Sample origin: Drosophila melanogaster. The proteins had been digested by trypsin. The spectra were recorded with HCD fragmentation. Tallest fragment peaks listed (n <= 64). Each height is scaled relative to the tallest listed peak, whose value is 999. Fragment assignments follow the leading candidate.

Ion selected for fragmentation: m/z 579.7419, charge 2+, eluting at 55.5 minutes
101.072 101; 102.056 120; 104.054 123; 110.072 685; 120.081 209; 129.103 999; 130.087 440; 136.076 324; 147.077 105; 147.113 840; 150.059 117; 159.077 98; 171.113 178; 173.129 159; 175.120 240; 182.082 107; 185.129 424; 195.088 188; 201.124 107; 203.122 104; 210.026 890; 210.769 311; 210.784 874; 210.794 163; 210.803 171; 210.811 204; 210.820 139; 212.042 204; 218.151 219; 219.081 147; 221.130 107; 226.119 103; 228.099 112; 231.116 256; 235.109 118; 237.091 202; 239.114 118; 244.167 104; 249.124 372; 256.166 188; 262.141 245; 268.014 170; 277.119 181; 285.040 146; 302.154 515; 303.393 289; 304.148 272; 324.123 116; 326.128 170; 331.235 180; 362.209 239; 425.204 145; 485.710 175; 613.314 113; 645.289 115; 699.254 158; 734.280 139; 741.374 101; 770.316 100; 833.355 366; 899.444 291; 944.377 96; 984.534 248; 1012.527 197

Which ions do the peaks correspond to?
104.05: M immonium | 110.07: H immonium | 129.10: y1-H2O | 130.09: y1-NH3 | 136.08: Y immonium | 147.11: y1 | 262.14: y2 | 326.13: b3 | 425.20: y3 | 485.71: y8^2 | 645.29: y5 | 734.28: b7 | 833.36: y7

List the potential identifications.
MGHGMGYYDK (0.99)

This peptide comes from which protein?
5-formyltetrahydrofolate cyclo-ligase (CG34424-RA, H9XQB1), residues 164 to 173; the same sequence is also encoded elsewhere (other genes: 1).